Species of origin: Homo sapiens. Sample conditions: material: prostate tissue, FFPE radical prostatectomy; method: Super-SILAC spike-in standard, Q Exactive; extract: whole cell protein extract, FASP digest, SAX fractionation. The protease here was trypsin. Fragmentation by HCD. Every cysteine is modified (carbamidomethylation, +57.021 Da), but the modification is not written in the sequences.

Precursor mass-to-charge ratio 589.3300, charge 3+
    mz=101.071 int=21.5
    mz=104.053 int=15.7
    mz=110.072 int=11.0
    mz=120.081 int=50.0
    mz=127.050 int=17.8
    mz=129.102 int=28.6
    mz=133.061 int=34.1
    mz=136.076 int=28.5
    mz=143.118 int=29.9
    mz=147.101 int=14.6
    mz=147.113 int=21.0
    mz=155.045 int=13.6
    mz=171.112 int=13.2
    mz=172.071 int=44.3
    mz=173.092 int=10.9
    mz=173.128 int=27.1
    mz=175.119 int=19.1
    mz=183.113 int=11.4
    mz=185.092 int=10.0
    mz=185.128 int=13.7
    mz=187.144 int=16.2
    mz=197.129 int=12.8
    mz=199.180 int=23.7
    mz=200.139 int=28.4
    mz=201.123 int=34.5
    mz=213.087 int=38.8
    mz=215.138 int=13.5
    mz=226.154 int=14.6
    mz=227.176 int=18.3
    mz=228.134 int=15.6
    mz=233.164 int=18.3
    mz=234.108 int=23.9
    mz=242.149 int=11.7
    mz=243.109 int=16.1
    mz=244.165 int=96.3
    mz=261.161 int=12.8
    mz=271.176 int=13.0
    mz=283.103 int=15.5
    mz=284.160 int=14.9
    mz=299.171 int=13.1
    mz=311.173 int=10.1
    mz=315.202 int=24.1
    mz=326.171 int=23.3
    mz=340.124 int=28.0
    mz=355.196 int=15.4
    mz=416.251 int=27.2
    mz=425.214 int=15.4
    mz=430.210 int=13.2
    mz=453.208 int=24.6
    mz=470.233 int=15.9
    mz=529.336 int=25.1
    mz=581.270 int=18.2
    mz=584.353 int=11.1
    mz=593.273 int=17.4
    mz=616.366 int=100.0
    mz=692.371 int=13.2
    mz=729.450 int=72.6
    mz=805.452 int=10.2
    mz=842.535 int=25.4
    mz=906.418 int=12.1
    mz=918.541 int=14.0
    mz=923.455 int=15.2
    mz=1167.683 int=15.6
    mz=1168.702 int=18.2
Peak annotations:
y6: 616.366
y2: 244.165
y7: 729.450
b2: 172.071
int. PD: 213.087
int. IS: 201.123
int. GI-CO: 143.118
y1-H2O: 129.102
b5-NH3: 340.124
y4: 416.251
int. IS-CO: 173.128
y8: 842.535
y5: 529.336
b6-NH3: 453.208
y3: 315.202
int. LL-CO: 199.180
int. PDL: 326.171
Imm-Q: 101.071
y1: 147.113
int. LL: 227.176
b7-NH3: 581.270
int. LT-CO: 187.144
b3: 243.109
b6: 470.233
int. GGI: 228.134
b4-NH3: 283.103
b10: 923.455
y2-H2O: 226.154
b2-NH3: 155.045
int. LT: 215.138
int. GI: 171.112
int. GIQ: 299.171
int. LT-H2O: 197.129
int. IQ: 242.149
int. IS-H2O: 183.113
y11^2+: 584.353
int. TA: 173.092
int. PD-CO: 185.092
Leading candidate: GNAGGIQPDLLISLTAPK selected as M+1
Reliability: about even, 60%
Runners-up: GNAGGIQ[+0.9840]PDLLISLTAPK (less likely, 30%)
From protein: NAD(P)H-hydrate epimerase (NAXE, Q8NCW5); Protein's organism: Homo sapiens; Precursor neutral mass: 1764.968 Da (M+1 peak)